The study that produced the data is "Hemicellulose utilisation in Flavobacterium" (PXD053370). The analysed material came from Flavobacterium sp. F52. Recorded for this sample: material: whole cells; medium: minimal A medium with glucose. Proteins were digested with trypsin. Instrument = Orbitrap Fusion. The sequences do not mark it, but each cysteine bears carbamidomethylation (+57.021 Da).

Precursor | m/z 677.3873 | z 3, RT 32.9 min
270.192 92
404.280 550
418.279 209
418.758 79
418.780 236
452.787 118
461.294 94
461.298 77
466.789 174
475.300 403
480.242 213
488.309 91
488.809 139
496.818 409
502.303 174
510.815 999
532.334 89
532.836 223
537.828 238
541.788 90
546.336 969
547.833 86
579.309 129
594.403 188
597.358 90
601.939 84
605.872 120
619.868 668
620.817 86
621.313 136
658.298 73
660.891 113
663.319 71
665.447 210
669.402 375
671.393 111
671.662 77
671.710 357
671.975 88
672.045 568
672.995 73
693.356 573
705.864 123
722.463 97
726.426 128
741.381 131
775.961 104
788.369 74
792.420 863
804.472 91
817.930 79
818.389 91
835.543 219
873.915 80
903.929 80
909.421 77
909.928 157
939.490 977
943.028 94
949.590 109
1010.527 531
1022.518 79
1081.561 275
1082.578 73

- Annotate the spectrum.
  480.242 is y4 | 579.309 is y5 | 693.356 is y6 | 792.420 is y7 | 939.490 is y8 | 1010.527 is y9 | 1081.561 is y10 | 270.192 is b2 | 594.403 is b5 | 665.447 is b6 | 722.463 is b7 | 835.543 is b8 | 418.279 is b8^2+ | 949.590 is b9 | 475.300 is b9^2+ | 510.815 is b10^2+ | 546.336 is b11^2+ | 619.868 is b12^2+ | 669.402 is b13^2+ | 726.426 is b14^2+ | 775.961 is b15^2+ | 804.472 is b16^2+ | 466.789 is b9-NH3^2+ | 502.303 is b10-NH3^2+ | 537.828 is b11-NH3^2+ | 660.891 is b13-NH3^2+ | 671.393 is prec-H2O^3+ | 671.710 is prec-NH3^3+ | 672.045 is prec-NH3^3+ isotope

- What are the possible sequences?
  IRKPVAGLNAAFVNVGFEK
Est. probability: 99%

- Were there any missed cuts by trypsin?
  1, namely after R2.